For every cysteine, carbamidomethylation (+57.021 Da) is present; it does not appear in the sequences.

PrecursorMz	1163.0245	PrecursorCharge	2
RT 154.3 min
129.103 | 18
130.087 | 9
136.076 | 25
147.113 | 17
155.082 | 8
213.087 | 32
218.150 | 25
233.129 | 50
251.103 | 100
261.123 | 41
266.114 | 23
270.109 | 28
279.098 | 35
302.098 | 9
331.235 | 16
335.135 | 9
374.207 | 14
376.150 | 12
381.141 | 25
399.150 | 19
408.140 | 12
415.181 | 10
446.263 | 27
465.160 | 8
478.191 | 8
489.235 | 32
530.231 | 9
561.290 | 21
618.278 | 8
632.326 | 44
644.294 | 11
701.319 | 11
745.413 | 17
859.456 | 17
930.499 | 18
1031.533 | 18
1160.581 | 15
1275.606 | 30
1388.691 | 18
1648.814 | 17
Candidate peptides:
- DYEGPDPYLDETANIADDLAK: secure
Mods: none | Theoretical neutral mass: 2324.0332 Da | Precursor mass error: +0.5 ppm | Explained intensity: 90% | Backbone bonds with an ion: 17 of 20 | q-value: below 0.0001 | Source protein: Tail-specific protease (C-terminal-processing peptidase) (prc, B4ETI8) | Protein positions: 657-677 | Taxon: Proteus mirabilis
Ions assigned: 147.113 = y1 +K, 218.150 = y2 +A, 331.235 = y3 +L, 446.263 = y4 +D, 561.290 = y5 +D, 632.326 = y6 +A, 745.413 = y7 +I, 859.456 = y8 +N, 930.499 = y9 +A, 1031.533 = y10 +T, 1160.581 = y11 +E, 1275.606 = y12 +D, 1388.691 = y13 +L, 1648.814 = y15 +PY, 279.098 = b2 +DY, 408.140 = b3 +E, 465.160 = b4 +G, 129.103 = y1-H2O, 130.087 = y1-NH3, 251.103 = a2, 155.082 = internal-GP, 213.087 = internal-PD, 233.129 = internal-PY-CO, 261.123 = internal-PY, 270.109 = internal-GPD, 302.098 = internal-ADD, 374.207 = internal-PYL, 376.150 = internal-DPY, 399.150 = internal-EGPD, 415.181 = internal-IADD, 489.235 = internal-DPYL, 618.278 = internal-PYLDE, 701.319 = internal-PDPYLD, 136.076 = imm(Y)

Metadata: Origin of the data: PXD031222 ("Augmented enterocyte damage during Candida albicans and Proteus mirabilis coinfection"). The study covers Candida albicans and Proteus mirabilis HI4320. Sample details: strain: HI4320; medium: KBM cell culture medium; treatment: none (unconditioned medium); time: 5 h. Proteins were digested with trypsin. What were the spectra measured on? Q Exactive HF.